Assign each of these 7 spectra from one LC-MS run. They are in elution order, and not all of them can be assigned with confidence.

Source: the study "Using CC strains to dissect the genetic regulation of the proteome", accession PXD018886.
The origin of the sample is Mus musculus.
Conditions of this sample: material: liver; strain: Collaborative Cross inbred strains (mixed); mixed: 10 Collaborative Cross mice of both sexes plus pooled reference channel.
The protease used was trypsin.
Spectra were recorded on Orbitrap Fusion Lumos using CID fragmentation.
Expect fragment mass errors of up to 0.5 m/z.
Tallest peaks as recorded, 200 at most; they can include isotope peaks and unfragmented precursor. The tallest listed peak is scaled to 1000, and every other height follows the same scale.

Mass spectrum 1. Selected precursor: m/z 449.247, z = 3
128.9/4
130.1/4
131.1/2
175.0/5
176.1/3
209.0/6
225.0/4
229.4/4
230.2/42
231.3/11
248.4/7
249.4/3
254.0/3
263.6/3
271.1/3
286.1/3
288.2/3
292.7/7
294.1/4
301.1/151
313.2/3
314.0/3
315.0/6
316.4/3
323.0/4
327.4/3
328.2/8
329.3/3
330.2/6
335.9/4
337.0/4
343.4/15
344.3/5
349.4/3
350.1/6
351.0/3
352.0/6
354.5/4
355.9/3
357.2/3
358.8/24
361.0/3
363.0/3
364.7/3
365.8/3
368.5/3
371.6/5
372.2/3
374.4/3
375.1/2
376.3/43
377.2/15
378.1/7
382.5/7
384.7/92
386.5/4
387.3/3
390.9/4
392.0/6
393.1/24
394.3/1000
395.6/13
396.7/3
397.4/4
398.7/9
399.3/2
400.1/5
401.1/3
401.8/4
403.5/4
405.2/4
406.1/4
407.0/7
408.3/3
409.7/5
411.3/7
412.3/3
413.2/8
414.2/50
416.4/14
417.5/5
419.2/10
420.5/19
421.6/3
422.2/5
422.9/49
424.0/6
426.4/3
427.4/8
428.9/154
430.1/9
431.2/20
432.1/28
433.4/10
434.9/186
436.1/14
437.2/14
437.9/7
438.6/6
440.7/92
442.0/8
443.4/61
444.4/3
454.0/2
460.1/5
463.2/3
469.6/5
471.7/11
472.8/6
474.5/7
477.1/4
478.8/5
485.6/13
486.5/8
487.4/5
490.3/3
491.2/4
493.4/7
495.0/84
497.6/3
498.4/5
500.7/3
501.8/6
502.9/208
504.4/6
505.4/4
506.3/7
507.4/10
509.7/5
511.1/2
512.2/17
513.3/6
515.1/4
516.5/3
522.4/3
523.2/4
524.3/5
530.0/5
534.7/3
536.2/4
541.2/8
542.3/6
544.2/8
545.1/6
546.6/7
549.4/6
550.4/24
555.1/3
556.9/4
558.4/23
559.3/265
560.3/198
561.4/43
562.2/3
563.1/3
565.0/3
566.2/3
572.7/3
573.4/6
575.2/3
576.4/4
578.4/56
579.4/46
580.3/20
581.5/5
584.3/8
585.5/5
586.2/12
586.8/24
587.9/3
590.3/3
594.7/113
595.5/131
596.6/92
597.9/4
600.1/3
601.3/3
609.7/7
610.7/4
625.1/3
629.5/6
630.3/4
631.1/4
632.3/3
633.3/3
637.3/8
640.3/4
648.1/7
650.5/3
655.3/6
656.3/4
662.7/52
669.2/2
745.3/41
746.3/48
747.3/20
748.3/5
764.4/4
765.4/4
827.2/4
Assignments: none made
ID: not identified

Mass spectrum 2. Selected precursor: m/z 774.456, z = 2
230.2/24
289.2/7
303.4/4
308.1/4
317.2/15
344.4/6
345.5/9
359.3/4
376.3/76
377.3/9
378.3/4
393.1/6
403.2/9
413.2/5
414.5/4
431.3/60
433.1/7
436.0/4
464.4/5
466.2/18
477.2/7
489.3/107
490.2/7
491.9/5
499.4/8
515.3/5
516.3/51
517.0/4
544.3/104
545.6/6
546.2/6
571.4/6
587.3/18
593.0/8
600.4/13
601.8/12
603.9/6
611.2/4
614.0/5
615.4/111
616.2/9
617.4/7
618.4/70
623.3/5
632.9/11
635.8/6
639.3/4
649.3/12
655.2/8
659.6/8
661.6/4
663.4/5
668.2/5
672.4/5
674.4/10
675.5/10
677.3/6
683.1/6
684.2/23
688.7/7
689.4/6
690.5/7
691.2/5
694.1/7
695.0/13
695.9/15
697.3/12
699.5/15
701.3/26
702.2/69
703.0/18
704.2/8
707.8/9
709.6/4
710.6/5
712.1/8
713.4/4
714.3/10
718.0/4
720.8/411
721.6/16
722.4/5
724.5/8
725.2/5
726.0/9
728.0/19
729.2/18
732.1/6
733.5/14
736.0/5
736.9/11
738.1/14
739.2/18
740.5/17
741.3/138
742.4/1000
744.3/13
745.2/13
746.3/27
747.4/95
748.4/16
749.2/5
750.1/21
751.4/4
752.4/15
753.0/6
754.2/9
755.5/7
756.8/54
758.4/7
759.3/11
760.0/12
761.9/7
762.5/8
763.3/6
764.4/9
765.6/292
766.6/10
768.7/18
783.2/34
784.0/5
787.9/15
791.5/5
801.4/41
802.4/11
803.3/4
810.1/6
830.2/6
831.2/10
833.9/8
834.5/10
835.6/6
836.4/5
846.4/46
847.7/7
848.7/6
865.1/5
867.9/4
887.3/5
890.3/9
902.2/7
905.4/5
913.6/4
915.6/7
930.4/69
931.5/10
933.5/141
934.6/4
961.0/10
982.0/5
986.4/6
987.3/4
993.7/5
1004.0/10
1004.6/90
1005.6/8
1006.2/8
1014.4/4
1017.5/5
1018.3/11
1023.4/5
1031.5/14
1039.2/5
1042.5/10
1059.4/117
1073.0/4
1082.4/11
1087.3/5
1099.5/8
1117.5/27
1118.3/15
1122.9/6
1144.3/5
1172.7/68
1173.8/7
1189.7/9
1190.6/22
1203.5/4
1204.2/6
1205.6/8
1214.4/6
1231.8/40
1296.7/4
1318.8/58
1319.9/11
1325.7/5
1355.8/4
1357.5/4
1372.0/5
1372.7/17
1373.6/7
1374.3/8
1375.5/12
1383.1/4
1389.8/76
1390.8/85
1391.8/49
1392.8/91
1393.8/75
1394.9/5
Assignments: none made
ID: unassigned

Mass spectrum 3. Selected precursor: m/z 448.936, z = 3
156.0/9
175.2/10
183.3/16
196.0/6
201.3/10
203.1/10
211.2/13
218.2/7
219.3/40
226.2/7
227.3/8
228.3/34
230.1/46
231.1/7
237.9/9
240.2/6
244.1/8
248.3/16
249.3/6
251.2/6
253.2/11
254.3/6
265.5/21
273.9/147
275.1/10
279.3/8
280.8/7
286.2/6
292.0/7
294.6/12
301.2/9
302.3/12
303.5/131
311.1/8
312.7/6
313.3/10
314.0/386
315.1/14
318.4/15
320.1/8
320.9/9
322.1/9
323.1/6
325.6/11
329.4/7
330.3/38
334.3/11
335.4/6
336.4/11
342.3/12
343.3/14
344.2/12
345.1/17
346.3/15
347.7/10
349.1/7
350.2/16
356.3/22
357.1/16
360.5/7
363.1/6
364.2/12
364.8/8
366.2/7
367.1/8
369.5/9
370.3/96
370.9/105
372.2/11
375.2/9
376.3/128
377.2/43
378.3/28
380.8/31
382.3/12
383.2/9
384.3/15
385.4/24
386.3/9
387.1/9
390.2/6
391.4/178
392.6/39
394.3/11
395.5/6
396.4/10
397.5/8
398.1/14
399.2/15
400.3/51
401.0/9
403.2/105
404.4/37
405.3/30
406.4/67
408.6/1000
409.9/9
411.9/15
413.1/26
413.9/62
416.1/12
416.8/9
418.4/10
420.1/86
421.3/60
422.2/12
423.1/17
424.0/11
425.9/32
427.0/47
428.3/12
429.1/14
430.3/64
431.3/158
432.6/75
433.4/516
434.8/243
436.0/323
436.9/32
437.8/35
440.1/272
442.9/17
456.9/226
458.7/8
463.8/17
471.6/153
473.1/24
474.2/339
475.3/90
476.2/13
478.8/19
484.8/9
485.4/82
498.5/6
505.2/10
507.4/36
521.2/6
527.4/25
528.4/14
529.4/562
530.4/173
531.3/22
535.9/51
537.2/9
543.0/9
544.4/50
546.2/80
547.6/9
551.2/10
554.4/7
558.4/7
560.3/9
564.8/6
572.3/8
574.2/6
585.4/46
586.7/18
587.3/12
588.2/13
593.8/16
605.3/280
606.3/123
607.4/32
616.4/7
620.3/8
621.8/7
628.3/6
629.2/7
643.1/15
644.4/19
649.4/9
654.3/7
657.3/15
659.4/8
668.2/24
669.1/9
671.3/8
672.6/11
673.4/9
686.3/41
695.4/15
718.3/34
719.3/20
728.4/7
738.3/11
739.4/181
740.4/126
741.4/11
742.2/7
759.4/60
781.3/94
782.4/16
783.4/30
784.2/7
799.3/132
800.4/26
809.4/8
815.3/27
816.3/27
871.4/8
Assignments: none made
ID: no peptide assigned

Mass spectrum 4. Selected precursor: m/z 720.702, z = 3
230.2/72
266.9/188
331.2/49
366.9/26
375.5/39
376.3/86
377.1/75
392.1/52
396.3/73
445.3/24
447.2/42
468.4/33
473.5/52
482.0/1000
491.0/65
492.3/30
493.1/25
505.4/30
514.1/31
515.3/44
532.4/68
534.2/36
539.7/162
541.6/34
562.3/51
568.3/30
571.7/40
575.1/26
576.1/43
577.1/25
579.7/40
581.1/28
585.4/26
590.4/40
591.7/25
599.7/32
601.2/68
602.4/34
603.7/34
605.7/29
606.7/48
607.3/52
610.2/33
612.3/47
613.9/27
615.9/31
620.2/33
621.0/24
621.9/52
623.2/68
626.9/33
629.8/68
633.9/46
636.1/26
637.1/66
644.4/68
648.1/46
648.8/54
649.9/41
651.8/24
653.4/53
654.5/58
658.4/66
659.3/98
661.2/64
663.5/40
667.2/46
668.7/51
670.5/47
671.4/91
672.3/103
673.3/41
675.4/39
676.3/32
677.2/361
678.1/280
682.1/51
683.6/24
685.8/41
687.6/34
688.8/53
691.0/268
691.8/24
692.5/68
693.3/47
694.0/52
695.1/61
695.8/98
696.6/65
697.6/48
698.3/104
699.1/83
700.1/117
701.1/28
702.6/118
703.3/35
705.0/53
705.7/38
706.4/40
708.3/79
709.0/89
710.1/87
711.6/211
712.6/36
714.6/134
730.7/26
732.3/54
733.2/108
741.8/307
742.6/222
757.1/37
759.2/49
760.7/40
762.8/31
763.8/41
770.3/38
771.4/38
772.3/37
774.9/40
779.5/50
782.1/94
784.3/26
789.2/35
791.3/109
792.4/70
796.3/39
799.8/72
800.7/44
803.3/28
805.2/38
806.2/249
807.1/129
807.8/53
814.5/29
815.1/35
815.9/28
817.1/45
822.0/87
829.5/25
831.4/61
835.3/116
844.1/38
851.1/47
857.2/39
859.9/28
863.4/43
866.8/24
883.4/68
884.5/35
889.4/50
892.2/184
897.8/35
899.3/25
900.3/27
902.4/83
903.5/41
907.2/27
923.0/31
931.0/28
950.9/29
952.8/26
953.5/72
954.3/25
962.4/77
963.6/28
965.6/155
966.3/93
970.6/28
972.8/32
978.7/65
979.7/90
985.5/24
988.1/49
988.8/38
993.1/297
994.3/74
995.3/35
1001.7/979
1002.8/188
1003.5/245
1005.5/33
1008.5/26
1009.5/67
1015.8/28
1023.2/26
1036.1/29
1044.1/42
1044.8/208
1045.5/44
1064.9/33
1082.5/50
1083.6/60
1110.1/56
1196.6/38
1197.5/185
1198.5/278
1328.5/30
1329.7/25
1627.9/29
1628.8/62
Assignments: none made
ID: no confident match

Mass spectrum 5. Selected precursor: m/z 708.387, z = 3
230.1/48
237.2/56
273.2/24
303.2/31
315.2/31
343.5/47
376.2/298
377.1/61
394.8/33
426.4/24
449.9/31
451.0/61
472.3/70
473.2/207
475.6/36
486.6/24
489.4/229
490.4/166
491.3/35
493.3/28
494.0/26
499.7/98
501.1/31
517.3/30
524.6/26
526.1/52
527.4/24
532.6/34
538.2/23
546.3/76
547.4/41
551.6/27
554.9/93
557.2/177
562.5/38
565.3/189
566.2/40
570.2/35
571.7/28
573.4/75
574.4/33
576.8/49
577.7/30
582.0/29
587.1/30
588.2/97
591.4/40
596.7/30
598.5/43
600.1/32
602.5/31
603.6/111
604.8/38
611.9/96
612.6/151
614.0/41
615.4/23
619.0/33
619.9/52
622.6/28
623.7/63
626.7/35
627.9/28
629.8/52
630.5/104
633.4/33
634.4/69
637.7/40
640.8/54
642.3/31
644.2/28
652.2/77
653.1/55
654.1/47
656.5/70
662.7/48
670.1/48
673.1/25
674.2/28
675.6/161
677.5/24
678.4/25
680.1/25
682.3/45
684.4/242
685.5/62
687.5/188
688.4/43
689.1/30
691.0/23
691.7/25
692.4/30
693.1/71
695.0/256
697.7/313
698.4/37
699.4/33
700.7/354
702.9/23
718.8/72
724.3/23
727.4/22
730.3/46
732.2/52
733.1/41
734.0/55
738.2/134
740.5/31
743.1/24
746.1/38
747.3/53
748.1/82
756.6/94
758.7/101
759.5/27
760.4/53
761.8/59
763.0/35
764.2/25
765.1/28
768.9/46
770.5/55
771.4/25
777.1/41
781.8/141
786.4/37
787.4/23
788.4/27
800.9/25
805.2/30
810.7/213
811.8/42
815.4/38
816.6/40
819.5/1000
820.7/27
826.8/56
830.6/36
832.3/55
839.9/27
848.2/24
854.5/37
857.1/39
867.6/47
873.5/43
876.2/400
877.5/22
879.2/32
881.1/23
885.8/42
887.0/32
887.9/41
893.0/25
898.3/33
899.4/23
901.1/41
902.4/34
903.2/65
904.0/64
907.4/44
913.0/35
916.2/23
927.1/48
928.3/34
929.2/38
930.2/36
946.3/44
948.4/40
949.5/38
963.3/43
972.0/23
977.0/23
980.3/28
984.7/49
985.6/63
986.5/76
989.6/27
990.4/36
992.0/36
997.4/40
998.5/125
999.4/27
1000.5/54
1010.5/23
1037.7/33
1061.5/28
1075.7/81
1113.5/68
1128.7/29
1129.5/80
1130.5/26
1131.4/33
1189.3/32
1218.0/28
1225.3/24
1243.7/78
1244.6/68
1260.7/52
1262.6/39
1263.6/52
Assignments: none made
ID: unassigned

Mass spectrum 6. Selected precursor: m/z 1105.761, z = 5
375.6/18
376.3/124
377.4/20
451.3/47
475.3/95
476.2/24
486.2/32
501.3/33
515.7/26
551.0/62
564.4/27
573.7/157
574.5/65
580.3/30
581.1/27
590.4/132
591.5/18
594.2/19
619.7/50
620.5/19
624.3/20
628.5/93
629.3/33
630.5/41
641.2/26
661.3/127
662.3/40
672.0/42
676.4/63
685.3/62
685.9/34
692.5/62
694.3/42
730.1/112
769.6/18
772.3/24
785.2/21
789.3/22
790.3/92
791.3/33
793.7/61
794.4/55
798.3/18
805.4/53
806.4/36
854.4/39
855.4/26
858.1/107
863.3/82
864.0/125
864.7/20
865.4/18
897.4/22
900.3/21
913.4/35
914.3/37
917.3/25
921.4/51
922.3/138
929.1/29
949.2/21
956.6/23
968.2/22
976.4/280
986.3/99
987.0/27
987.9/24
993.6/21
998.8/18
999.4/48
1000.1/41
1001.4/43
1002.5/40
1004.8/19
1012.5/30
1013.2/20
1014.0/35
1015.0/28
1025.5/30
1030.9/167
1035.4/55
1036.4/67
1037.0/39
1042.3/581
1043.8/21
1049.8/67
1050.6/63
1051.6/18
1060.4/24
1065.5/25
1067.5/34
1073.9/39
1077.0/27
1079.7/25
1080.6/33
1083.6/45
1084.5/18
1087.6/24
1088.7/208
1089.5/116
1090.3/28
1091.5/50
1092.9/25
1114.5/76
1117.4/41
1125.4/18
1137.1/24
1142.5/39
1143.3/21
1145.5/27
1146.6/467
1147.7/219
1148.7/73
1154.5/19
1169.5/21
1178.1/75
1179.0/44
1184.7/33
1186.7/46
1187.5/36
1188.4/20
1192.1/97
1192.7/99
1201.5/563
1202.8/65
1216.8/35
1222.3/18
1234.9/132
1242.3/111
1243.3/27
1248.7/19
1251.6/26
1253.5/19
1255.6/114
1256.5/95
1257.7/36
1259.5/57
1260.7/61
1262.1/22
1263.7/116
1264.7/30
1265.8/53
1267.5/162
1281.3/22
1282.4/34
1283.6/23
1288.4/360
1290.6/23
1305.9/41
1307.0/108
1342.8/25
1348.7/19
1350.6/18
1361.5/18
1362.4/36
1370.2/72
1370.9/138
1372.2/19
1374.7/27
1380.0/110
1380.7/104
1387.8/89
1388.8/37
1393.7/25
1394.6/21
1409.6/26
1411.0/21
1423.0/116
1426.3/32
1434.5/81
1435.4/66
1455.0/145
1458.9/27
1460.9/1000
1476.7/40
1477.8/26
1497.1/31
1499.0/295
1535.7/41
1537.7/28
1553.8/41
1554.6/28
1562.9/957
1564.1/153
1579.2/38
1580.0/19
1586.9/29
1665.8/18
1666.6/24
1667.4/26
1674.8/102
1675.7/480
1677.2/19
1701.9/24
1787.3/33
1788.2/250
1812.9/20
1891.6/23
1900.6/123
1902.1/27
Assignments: none made
ID: no reliable match

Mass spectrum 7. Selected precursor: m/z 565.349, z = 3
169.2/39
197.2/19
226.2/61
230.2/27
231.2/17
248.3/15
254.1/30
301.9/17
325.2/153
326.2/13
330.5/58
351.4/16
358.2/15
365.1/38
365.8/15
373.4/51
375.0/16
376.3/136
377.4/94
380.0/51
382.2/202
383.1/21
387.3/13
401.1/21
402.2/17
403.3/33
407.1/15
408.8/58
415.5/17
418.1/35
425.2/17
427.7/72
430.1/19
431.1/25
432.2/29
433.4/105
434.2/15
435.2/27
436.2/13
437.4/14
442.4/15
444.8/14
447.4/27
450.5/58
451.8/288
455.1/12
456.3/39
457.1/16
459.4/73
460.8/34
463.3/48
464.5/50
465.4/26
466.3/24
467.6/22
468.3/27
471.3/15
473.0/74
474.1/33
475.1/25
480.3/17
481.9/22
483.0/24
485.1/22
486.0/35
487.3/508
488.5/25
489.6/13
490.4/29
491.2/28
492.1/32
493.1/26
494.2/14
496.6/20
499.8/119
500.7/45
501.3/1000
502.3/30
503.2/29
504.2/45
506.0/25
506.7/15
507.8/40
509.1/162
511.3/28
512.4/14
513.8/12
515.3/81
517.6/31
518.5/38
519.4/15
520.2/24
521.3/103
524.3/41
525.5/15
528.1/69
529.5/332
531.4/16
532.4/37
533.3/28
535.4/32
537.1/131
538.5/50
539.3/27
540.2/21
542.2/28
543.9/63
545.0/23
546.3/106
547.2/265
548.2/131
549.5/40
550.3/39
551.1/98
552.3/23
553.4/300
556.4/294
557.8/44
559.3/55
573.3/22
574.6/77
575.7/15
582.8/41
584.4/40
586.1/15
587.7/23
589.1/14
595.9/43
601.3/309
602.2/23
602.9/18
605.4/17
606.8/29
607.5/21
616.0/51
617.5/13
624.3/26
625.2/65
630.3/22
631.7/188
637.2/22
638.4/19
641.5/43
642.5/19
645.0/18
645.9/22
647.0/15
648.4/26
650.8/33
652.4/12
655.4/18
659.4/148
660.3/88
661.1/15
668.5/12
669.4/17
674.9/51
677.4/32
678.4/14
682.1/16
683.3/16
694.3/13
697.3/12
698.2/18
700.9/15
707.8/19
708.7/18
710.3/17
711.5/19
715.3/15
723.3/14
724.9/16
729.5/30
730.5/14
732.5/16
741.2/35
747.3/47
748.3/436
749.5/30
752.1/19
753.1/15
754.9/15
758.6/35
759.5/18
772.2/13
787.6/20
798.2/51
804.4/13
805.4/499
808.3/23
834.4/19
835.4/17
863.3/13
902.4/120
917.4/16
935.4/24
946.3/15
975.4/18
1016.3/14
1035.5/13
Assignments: none made
ID: unknown